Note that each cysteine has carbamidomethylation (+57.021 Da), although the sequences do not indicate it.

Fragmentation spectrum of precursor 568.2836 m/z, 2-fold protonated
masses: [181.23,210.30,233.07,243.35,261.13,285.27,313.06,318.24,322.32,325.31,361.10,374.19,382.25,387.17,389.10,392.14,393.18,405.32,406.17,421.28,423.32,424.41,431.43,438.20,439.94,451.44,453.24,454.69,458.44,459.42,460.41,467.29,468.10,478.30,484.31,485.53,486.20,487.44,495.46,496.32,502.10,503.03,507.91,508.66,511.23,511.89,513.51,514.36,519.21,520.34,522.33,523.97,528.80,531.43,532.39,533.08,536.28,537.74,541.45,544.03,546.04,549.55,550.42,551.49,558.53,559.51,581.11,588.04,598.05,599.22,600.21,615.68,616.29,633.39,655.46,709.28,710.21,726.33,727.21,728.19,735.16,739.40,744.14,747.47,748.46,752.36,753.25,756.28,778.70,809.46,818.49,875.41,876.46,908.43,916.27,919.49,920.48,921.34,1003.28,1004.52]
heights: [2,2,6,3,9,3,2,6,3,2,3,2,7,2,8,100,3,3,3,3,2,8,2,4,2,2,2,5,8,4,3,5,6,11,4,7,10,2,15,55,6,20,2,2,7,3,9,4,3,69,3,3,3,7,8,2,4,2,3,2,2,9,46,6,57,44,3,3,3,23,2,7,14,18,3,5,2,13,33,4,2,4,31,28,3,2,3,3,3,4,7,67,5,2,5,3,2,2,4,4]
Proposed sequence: MEGANIQPNR[Label:13C(6)] (very strong)
PTMs: a heavy SILAC label on R10; Error: -1.8 ppm; Share of listed intensity explained: 49%; Bonds covered: 8 of 9; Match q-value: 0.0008; Source protein: Leucine-rich PPR motif-containing protein, mitochondrial (Lrpprc, Q6PB66); Position in protein: 187-196; Protein's organism: Mus musculus; Observed mass: 1134.553 Da; Residues the ladder does not order: P8-N9
Ion assignments: 392.14 = y3; 520.34 = y4; 875.41 = y8; 727.21 = b7-17; 744.14 = b7; 747.47 = y6; 599.22 = b6-17; 503.03 = b5 or y9^2; 633.39 = y5; 616.29 = b6; 726.33 = b7-18; 486.20 = b5-17; 261.13 = b2; 389.10 = b4; 818.49 = y7; 233.07 = a2; 876.46 = y8 13C; 1004.52 = y9; 728.19 = b7-17 13C; 393.18 = y3 13C; 361.10 = a4; 748.46 = y6 13C; 181.23 = y1; 600.21 = b6-17 13C

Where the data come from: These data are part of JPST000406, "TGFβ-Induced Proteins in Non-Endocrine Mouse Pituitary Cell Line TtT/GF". The sample derives from Mus musculus. Sample details: strain: TtT/GF; material: cultured cells; silac mix: vehicle (light) and TGFβ (heavy); fraction: fraction 10. Protease: trypsin. Instrument used: LTQ Orbitrap. The fragment scans are low resolution (about ±0.5 m/z).